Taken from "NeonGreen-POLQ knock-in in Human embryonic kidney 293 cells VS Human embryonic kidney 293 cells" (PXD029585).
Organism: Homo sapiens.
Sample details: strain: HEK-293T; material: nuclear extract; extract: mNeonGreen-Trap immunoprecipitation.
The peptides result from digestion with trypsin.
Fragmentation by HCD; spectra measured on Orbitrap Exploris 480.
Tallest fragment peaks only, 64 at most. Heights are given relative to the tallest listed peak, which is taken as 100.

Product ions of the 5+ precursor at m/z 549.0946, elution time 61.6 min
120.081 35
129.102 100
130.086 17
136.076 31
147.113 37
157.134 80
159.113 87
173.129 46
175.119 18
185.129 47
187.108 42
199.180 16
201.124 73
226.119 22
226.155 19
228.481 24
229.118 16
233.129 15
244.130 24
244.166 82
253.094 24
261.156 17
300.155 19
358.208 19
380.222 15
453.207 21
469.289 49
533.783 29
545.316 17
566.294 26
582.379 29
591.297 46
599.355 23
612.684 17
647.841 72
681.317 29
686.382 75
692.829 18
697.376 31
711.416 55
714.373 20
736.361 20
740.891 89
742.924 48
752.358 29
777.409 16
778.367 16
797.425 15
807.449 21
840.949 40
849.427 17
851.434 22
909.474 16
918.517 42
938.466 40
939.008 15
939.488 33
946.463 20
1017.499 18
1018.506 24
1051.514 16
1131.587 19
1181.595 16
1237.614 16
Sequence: LADISLHDPVSISVLDKSHDQLNPK [99%]
PTMs: none; Theoretical neutral mass: 2740.4396 Da; Backbone bonds with an ion: 17 of 24; Observed mass: 2740.437 Da; Order not shown by the fragments: L1-A2, I4-D8, P9-V10, Q21-L22
Fragment assignments:
120.081 35 unknown
129.102 100 y1-H2O
130.086 17 y1-NH3
136.076 31 unknown
147.113 37 y1
157.134 80 a2
159.113 87 unknown
173.129 46 unknown
175.119 18 unknown
185.129 47 b2
187.108 42 unknown
199.180 16 unknown
201.124 73 unknown
226.119 22 unknown
226.155 19 y2-H2O
228.481 24 unknown
229.118 16 unknown
233.129 15 unknown
244.130 24 unknown
244.166 82 y2
253.094 24 unknown
261.156 17 unknown
300.155 19 b3
358.208 19 y3
380.222 15 unknown
453.207 21 internal SLHD
469.289 49 unknown
533.783 29 y9^2+
545.316 17 unknown
566.294 26 unknown
582.379 29 unknown
591.297 46 y10^2+
599.355 23 y5
612.684 17 unknown
647.841 72 y11^2+
681.317 29 unknown
686.382 75 unknown
692.829 18 unknown
697.376 31 y12^2+
711.416 55 unknown
714.373 20 y6
736.361 20 unknown
740.891 89 y13^2+
742.924 48 unknown
752.358 29 unknown
777.409 16 unknown
778.367 16 unknown
797.425 15 y14^2+
807.449 21 unknown
840.949 40 y15^2+
849.427 17 unknown
851.434 22 y7
909.474 16 unknown
918.517 42 unknown
938.466 40 y8
939.008 15 y17^2+
939.488 33 unknown
946.463 20 unknown
1017.499 18 unknown
1018.506 24 unknown
1051.514 16 unknown
1131.587 19 unknown
1181.595 16 y10
1237.614 16 unknown